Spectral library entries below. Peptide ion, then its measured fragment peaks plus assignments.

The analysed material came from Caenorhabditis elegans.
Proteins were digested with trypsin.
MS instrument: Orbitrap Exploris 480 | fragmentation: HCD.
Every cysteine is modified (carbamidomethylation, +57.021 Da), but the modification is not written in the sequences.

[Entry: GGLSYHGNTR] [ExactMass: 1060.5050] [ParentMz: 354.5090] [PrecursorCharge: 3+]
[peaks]
MZ=129.102 ab=3
MZ=136.075 ab=19 assignment=Imm-Y
MZ=143.117 ab=34 assignment=int. GL-CO
MZ=147.112 ab=2
MZ=171.113 ab=4 assignment=int. GL
MZ=173.128 ab=3 assignment=int. LS-CO
MZ=175.118 ab=4 assignment=y1
MZ=182.094 ab=1
MZ=195.089 ab=2
MZ=201.124 ab=2 assignment=int. LS
MZ=205.097 ab=2
MZ=218.149 ab=3
MZ=223.107 ab=30 assignment=int. SY-CO
MZ=228.134 ab=2 assignment=b3
MZ=239.114 ab=2
MZ=251.099 ab=2 assignment=int. SY
MZ=258.142 ab=2 assignment=int. GLS
MZ=292.647 ab=100 assignment=y5++
MZ=301.128 ab=5 assignment=int. YH
MZ=310.829 ab=2
MZ=316.490 ab=2
MZ=329.498 ab=3
MZ=356.661 ab=4
MZ=370.148 ab=7 assignment=int. SYH-H2O
MZ=374.178 ab=16 assignment=y6++
MZ=388.163 ab=7 assignment=int. SYH
MZ=390.209 ab=3 assignment=y3
MZ=391.169 ab=3
MZ=408.691 ab=4 assignment=y7-H2O++
MZ=409.187 ab=2
MZ=413.682 ab=2
MZ=417.694 ab=76 assignment=y7++
MZ=422.687 ab=6
MZ=447.229 ab=53 assignment=y4
MZ=465.225 ab=2
MZ=468.297 ab=2
MZ=474.237 ab=10 assignment=y8++
MZ=489.267 ab=2
MZ=502.745 ab=4 assignment=y9++
MZ=546.297 ab=4
MZ=567.260 ab=2 assignment=y5-NH3
MZ=584.286 ab=38 assignment=y5
MZ=664.085 ab=2
MZ=747.351 ab=6 assignment=y6
MZ=834.378 ab=5 assignment=y7
MZ=931.884 ab=2
MZ=938.445 ab=1
Confidence: 99%